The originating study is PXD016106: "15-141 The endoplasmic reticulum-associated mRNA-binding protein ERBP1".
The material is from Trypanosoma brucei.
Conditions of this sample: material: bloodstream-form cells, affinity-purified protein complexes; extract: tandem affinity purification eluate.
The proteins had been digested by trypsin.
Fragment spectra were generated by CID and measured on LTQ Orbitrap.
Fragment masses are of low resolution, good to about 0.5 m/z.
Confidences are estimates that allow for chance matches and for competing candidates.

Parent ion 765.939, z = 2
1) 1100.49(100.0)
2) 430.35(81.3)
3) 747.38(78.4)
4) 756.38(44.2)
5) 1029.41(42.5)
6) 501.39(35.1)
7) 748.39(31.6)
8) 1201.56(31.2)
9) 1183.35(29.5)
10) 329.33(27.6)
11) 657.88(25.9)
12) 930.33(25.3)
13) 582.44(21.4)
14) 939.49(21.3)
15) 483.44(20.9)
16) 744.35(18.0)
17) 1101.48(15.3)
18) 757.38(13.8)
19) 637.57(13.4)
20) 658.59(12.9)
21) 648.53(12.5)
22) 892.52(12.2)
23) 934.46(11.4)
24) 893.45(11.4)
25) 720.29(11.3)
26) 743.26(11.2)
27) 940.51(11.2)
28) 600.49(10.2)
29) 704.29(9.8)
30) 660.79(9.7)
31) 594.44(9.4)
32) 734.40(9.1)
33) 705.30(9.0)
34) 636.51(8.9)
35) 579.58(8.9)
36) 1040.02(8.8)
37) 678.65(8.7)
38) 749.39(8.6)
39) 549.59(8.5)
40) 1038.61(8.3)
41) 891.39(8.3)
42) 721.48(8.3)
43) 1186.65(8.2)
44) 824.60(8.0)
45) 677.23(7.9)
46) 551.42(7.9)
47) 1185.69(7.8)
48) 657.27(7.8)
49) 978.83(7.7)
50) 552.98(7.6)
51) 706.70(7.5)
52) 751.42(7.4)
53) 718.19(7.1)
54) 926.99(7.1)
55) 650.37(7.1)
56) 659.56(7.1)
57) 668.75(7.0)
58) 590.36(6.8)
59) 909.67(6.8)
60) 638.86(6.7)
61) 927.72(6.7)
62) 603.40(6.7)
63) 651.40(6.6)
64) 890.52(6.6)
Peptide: VLFSGVDIVVATPGR picked at isotope +1 (very high, 99%)
PTMs: none
Molecular formula: C70H116N18O20
Matched intensity: 36%
Bond coverage: 6 of 14
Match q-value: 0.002
Protein's organism: Trypanosoma brucei
Order taken from the database: V1-V6, I8-V9, P13-R15
Assigned peaks:
mz,ion
430.35,y4
501.39,y5
603.40,b6
718.19,b7
756.38,p-H2O++
930.33,b9
1029.41,b10
1100.49,b11
1101.48,b11 isotope
1201.56,b12